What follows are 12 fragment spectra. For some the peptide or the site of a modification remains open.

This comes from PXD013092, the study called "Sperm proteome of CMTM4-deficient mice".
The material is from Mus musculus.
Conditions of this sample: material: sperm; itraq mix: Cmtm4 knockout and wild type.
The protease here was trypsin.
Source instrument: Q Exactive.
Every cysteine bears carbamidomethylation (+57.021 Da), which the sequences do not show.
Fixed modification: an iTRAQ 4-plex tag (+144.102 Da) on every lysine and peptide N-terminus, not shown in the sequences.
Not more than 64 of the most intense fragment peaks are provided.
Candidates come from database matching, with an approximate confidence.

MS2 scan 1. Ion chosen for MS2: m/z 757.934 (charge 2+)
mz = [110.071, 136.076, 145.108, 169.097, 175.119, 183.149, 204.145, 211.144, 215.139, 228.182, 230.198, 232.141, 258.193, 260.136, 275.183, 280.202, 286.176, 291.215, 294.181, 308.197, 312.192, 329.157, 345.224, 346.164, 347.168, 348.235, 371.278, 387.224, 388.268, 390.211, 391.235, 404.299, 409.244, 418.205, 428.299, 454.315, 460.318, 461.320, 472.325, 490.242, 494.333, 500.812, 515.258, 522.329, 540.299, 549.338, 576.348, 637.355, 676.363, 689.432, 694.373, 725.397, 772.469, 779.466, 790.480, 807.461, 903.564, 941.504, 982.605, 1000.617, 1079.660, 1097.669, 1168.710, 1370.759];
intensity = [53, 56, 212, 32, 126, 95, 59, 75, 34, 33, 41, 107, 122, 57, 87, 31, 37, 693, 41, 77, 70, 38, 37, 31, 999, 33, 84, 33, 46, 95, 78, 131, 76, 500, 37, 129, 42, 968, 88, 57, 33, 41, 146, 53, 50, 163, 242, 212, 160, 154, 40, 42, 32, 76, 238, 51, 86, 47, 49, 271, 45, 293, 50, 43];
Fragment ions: 291.215 is y1, 404.299 is y2, 461.320 is y3, 576.348 is y4, 689.432 is y5, 790.480 is y6, 903.564 is y7, 1000.617 is y8, 500.812 is y8²⁺, 1097.669 is y9, 549.338 is y9²⁺, 1168.710 is y10, 232.141 is b1, 347.168 is b2, 418.205 is b3, 515.258 is b4, 725.397 is b6, 772.469 is y6-H2O, 982.605 is y8-H2O, 1079.660 is y9-H2O, 329.157 is b2-H2O, 204.145 is a1, 390.211 is a3, 169.097 is internal AP, 183.149 is internal PL-CO, 211.144 is internal PL, 215.139 is internal LT, 294.181 is internal PLT-H2O, 308.197 is internal PPL, 312.192 is internal PLT, 409.244 is internal PPLT, 522.329 is internal PPLTL, 540.299 is internal PLTLD, 637.355 is internal PPLTLD, 145.108 is tag ion
Best hit: SDAPPLTLDGIK (confident)
Cleavages seen: 11 of 11; Protein: Acyl carrier protein, mitochondrial (Ndufab1, Q9CR21); Taxon: Mus musculus; Specificity: one end was not made by the enzyme

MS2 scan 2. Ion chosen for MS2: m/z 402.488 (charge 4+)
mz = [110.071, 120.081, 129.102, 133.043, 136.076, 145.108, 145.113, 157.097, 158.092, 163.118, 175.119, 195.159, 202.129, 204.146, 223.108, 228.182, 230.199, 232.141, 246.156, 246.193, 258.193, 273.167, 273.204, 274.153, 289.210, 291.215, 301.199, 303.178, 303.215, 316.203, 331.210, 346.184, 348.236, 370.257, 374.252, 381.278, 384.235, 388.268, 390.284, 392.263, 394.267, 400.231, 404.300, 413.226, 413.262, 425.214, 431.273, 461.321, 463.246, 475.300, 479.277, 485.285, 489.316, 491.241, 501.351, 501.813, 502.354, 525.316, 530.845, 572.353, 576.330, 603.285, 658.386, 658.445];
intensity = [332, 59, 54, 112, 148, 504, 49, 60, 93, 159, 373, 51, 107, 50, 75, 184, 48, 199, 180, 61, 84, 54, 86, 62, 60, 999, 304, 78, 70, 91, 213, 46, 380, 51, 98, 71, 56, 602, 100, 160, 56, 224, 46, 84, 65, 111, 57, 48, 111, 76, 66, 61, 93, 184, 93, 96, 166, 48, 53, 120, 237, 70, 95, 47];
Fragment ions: 291.215 is y1, 388.268 is y2, 475.300 is y3, 572.353 is y4, 501.813 is y7²⁺, 232.141 is b1, 331.210 is b2, 491.241 is b3, 273.204 is y1-H2O, 370.257 is y2-H2O, 204.146 is a1, 303.215 is a2, 463.246 is a3, 413.262 is internal GTK-H2O, 431.273 is internal GTK, 133.043 is imm. C(cam), 145.108 is tag ion
Best hit: SVCIGTKPSPK isolated at M+1 (confident)
Cleavages seen: 8 of 10; Protein: Isoform 7 of Septin-4 (Septin4, P28661-7); Taxon: Mus musculus

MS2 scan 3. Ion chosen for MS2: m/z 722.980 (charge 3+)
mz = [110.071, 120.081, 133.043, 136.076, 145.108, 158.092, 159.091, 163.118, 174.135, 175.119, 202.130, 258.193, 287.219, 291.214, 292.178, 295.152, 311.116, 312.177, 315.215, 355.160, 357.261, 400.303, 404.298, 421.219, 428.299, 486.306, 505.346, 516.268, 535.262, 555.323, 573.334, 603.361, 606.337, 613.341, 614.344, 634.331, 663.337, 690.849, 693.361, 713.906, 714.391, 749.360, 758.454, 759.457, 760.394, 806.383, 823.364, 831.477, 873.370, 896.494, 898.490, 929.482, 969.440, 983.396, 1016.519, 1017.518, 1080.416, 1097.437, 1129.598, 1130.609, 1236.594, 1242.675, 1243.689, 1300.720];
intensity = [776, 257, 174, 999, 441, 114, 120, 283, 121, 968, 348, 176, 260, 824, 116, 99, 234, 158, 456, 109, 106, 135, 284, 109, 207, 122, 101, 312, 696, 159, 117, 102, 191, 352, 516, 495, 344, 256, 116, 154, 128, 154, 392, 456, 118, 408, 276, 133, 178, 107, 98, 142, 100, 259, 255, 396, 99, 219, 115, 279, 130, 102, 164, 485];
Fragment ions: 175.119 is y1, 312.177 is y2, 516.268 is y4, 663.337 is y5, 823.364 is y6, 983.396 is y7, 1097.437 is y8, 292.178 is b1, 421.219 is b2, 535.262 is b3, 634.331 is b4, 749.360 is b5, 806.383 is b6, 969.440 is b7, 158.092 is y1-NH3, 295.152 is y2-NH3, 1080.416 is y8-NH3, 606.337 is a4, 110.071 is imm. H, 120.081 is imm. F, 133.043 is imm. C(cam), 136.076 is imm. Y, 145.108 is tag ion
Best hit: FENVN(+0.98)GYTNCCFGFHR (confident)
Cleavages seen: 14 of 15; Protein: Asparagine synthetase [glutamine-hydrolyzing] (Asns, Q61024); Taxon: Mus musculus

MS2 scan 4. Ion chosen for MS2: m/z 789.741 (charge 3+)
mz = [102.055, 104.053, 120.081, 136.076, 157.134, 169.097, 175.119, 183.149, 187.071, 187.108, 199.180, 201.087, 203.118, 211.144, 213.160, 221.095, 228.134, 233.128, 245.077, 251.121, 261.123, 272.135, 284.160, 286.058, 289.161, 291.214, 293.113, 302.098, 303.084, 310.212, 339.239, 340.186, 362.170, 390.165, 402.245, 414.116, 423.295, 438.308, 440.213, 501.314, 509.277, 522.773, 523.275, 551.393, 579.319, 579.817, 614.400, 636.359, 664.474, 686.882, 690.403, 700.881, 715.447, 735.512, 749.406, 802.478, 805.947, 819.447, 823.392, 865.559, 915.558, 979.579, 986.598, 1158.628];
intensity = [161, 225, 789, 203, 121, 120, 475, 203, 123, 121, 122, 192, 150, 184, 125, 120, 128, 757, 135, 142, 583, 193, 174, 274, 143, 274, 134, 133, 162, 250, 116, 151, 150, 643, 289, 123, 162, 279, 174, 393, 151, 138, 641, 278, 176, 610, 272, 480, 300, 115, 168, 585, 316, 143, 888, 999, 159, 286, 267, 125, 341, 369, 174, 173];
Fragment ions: 221.095 is y2, 690.403 is b4, 819.447 is b5, 523.275 is b7²⁺, 1158.628 is b8, 579.817 is b8²⁺, 636.359 is b9²⁺, 700.881 is b10²⁺, 749.406 is b11²⁺, 805.947 is b12²⁺, 340.186 is internal PEL, 390.165 is internal PYE, 102.055 is imm. E, 104.053 is imm. M, 120.081 is imm. F, 136.076 is imm. Y
Best hit: TN(+0.98)GKEPELLEPIPYEFMA (fairly confident)
Cleavages seen: 9 of 17; Protein: Large ribosomal subunit protein eL21 (Rpl21, O09167); Taxon: Mus musculus

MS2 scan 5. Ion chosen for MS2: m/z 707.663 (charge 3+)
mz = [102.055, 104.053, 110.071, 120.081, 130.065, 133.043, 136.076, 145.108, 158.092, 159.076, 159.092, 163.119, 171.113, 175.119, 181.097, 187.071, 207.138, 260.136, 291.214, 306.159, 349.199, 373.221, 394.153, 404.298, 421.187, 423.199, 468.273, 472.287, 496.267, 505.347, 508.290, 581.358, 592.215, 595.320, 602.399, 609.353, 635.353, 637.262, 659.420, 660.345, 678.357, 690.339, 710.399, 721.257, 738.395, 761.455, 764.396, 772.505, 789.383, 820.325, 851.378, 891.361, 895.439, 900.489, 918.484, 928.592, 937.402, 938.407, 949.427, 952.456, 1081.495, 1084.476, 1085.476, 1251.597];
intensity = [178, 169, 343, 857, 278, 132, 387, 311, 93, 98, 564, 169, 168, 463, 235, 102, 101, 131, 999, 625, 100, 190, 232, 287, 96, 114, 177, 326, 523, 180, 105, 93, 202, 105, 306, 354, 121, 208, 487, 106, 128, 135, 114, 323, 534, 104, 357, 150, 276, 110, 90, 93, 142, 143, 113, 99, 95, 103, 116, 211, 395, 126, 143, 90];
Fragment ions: 175.119 is y1, 508.290 is y4, 595.320 is y5, 660.345 is b4, 789.383 is b5, 949.427 is b6, 158.092 is y1-NH3, 678.357 is y6-CH4SO, 102.055 is imm. E, 104.053 is imm. M, 120.081 is imm. F, 133.043 is imm. C(cam), 159.092 is imm. W, 145.108 is tag ion
Best hit: WLSEECMNAIM(+15.99)SFVSR isolated at M+1 (tentative); or WLSEECM(+15.99)NAIMSFVSR isolated at M+1 (doubtful)
The doubt is over which residue is modified.

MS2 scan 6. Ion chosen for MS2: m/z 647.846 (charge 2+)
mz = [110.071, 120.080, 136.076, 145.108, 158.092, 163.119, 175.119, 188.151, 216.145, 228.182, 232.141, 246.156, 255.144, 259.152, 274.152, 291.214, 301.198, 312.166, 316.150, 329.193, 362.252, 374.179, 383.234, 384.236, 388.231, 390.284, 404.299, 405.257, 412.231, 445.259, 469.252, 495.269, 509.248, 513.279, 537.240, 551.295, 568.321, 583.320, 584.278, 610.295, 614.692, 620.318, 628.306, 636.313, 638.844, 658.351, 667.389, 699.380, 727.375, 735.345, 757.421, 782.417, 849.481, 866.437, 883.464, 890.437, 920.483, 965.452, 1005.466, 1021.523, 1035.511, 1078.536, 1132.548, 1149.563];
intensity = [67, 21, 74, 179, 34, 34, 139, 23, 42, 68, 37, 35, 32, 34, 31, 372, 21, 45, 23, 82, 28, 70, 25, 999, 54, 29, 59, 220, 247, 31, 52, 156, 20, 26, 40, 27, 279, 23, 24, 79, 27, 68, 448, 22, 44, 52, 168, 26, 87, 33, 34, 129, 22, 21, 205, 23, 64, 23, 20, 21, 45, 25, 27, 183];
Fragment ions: 291.214 is y1, 405.257 is y2, 568.321 is y3, 667.389 is y4, 782.417 is y5, 883.464 is y6, 412.231 is b3, 513.279 is b4, 628.306 is b5, 727.375 is b6, 890.437 is b7, 388.231 is y2-NH3, 551.295 is y3-NH3, 866.437 is y6-NH3, 495.269 is b4-H2O, 610.295 is b5-H2O, 384.236 is a3, 699.380 is a6, 638.844 is precursor-H2O²⁺, 316.150 is internal TDV, 136.076 is imm. Y, 145.108 is tag ion
Best hit: D(-18.01)GLTDVYNK (fairly confident)
Cleavages seen: 6 of 8; Protein: Acetyl-CoA acetyltransferase, mitochondrial (Acat1, Q8QZT1); Taxon: Mus musculus

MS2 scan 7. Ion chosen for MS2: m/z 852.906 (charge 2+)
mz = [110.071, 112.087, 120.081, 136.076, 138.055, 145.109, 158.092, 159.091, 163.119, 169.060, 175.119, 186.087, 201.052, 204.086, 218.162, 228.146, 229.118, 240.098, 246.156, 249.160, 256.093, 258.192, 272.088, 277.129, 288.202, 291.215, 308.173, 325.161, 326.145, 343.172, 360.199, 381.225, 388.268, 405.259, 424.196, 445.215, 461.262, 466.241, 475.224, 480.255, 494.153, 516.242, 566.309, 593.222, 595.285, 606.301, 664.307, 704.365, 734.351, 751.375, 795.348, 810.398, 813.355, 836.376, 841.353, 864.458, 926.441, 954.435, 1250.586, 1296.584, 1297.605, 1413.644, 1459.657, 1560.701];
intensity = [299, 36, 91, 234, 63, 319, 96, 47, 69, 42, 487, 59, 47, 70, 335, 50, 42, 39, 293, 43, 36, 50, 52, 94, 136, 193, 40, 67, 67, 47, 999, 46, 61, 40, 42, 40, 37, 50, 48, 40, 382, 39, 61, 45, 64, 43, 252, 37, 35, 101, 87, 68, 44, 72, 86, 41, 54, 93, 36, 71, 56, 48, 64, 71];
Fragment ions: 175.119 is y1, 360.199 is y3, 475.224 is y4, 751.375 is y6, 864.458 is y7, 1296.584 is y11, 1459.657 is y12, 246.156 is b1, 466.241 is b3, 595.285 is b4, 841.353 is b6, 954.435 is b7, 158.092 is y1-NH3, 343.172 is y3-NH3, 734.351 is y6-NH3, 218.162 is a1, 381.225 is a2, 813.355 is a6, 926.441 is a7, 186.087 is internal GQ, 229.118 is internal LD, 112.087 is imm. R-NH3, 136.076 is imm. Y, 145.109 is tag ion
Best hit: TYGES(+27.99)MLYLDGQR (tentative)

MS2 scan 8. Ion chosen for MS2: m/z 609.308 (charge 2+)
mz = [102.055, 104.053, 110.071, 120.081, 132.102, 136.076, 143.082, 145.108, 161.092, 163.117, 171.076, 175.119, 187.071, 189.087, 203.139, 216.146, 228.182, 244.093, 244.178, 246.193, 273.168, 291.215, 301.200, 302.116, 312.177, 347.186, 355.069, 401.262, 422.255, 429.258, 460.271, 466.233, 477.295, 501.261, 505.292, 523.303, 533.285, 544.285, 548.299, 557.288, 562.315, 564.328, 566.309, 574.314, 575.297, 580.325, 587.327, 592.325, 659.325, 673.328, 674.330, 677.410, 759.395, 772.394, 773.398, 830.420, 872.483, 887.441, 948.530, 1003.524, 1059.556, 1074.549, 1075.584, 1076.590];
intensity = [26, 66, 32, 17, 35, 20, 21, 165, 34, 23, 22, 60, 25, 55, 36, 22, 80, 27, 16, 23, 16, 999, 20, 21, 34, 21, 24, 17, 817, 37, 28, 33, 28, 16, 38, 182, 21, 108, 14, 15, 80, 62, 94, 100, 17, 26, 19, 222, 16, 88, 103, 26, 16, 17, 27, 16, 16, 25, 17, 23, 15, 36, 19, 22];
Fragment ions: 132.102 is y1, 203.139 is y2, 674.330 is y7, 244.178 is b1, 429.258 is b3, 544.285 is b4, 673.328 is b5, 772.394 is b6, 401.262 is a3, 102.055 is imm. E, 145.108 is tag ion
Best hit: VNADEVGGEAL (fairly confident)
Cleavages seen: 7 of 10; Specificity: one end was not made by the enzyme

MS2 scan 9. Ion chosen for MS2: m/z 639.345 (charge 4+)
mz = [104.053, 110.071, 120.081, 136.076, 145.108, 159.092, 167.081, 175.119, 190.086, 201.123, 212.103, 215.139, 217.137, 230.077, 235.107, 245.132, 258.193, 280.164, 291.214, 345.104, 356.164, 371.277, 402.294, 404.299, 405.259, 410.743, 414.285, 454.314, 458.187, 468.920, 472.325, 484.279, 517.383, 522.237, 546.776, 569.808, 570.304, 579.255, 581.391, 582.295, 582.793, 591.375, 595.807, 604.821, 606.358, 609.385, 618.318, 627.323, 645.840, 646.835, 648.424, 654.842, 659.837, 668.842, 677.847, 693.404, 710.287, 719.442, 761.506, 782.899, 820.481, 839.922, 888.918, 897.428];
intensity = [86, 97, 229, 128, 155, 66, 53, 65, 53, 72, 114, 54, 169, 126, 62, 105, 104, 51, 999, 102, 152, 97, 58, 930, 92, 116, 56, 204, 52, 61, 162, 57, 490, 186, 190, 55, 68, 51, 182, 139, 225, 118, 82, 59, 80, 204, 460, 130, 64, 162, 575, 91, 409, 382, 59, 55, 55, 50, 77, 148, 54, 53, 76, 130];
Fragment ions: 291.214 is y1, 404.299 is y2, 517.383 is y3, 648.424 is y4, 761.506 is y5, 546.776 is y18⁴⁺, 258.193 is b1, 371.277 is b2, 472.325 is b3, 609.385 is b4, 820.481 is b6, 410.743 is b6²⁺, 484.279 is b7²⁺, 569.808 is b9²⁺, 618.318 is b10²⁺, 668.842 is b11²⁺, 782.899 is b13²⁺, 839.922 is b14²⁺, 897.428 is b15²⁺, 454.314 is b3-H2O, 591.375 is b4-H2O, 659.837 is b11-H2O²⁺, 888.918 is b15-NH3²⁺, 581.391 is a4, 212.103 is internal PN, 215.139 is internal IT, 217.137 is internal IM-CO, 230.077 is internal DN, 245.132 is internal IM, 345.104 is internal DND, 458.187 is internal LDND, 104.053 is imm. M, 110.071 is imm. H, 120.081 is imm. F, 145.108 is tag ion
Best hit: IITHPNFNGN(-17.03)TLDNDIMLIK (leaning); or IITHPNFN(-17.03)GNTLDNDIMLIK (doubtful)
The doubt is over which residue is modified.

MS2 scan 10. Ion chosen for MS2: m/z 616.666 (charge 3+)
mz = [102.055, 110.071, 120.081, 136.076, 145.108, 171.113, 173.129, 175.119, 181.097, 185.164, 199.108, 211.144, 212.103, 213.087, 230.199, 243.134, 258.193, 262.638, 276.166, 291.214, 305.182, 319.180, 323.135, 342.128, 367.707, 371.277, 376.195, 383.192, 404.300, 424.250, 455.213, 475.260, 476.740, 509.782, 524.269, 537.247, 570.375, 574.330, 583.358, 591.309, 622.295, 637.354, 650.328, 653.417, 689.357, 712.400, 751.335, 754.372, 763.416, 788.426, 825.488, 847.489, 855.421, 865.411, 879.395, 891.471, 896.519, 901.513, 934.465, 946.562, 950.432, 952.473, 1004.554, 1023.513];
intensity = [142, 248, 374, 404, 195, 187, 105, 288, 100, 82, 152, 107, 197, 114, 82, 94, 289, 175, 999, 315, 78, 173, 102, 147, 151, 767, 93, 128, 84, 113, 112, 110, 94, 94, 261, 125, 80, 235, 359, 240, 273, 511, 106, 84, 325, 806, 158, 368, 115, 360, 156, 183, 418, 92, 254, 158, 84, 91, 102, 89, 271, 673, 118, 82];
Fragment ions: 175.119 is y1, 276.166 is y2, 591.309 is y5, 754.372 is y6, 855.421 is y7, 952.473 is y8, 476.740 is y8²⁺, 1023.513 is y9, 258.193 is b1, 371.277 is b2, 583.358 is b4, 712.400 is b5, 825.488 is b6, 896.519 is b7, 934.465 is y8-H2O, 230.199 is a1, 171.113 is internal PT-CO, 181.097 is internal PT-H2O, 199.108 is internal PT, 211.144 is internal IP, 213.087 is internal PD, 243.134 is internal EL, 342.128 is internal PDE, 455.213 is internal IPDE, 102.055 is imm. E, 136.076 is imm. Y, 145.108 is tag ion
Best hit: LIPDELAPTYSLDTR (confident)
Cleavages seen: 11 of 14; Protein: Echinoderm microtubule-associated protein-like 2 (Eml2, Q7TNG5); Taxon: Mus musculus; Specificity: one end was not made by the enzyme

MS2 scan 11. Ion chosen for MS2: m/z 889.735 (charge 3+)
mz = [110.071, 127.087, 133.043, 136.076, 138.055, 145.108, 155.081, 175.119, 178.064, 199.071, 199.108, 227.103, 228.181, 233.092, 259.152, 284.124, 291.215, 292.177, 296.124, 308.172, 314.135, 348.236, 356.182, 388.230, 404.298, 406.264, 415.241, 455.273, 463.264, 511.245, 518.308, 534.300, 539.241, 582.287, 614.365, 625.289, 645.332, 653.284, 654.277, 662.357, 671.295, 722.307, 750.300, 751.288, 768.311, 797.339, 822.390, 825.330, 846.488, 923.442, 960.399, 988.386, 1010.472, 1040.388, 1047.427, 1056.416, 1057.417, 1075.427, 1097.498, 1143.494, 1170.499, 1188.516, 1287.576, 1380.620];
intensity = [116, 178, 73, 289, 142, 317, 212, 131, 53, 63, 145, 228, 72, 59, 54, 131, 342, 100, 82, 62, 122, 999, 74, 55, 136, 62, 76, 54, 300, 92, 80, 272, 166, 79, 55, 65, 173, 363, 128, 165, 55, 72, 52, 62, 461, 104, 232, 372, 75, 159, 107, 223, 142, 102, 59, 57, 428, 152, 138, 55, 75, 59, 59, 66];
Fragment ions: 291.215 is y1, 348.236 is y2, 463.264 is y3, 534.300 is y4, 662.357 is y5, 822.390 is y6, 923.442 is y7, 1010.472 is y8, 1097.498 is y9, 1380.620 is y12, 292.177 is b1, 539.241 is b3, 653.284 is b4, 768.311 is b5, 825.330 is b6, 988.386 is b7, 1075.427 is b8, 1188.516 is b9, 1287.576 is b10, 645.332 is y5-NH3, 750.300 is b5-H2O, 751.288 is b5-NH3, 1057.417 is b8-H2O, 1170.499 is b9-H2O, 511.245 is a3, 625.289 is a4, 797.339 is a6, 960.399 is a7, 1047.427 is a8, 127.087 is internal GP-CO, 155.081 is internal GP, 199.108 is internal PE-CO, 227.103 is internal PE, 284.124 is internal GPE, 296.124 is internal PES-H2O, 314.135 is internal PES, 133.043 is imm. C(cam), 136.076 is imm. Y, 145.108 is tag ion
Best hit: FSCNN(+0.98)GYSLVGPESSTCQADGK (fairly confident)
Cleavages seen: 18 of 21; Protein: Sushi domain-containing protein 2 (Susd2, Q9DBX3); Taxon: Mus musculus

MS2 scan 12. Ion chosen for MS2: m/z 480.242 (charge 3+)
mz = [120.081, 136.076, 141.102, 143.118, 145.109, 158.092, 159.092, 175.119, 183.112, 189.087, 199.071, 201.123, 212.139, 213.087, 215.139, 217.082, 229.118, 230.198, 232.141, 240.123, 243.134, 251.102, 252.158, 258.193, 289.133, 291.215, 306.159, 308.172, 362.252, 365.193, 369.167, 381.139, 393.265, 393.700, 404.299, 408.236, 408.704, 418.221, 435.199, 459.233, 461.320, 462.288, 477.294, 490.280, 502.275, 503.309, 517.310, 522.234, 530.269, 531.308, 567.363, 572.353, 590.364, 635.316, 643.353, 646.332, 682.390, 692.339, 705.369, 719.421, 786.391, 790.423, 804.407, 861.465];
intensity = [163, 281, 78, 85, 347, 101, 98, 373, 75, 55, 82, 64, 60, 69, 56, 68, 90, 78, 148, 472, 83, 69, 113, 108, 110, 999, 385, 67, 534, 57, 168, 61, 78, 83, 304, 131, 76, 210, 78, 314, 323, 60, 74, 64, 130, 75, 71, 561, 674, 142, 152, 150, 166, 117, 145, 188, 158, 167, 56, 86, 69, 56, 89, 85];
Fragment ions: 175.119 is y1, 306.159 is y2, 435.199 is y3, 522.234 is y4, 635.316 is y5, 692.339 is y6, 232.141 is b1, 418.221 is b2, 531.308 is b3, 646.332 is b4, 804.407 is b6, 158.092 is y1-NH3, 289.133 is y2-NH3, 786.391 is b6-H2O, 503.309 is a3, 159.092 is imm. W, 145.109 is tag ion
Best hit: SWIDTGLSEMR (confident)
Cleavages seen: 10 of 10; Protein: Alpha-crystallin B chain (Cryab, P23927); Taxon: Mus musculus; Specificity: one end was not made by the enzyme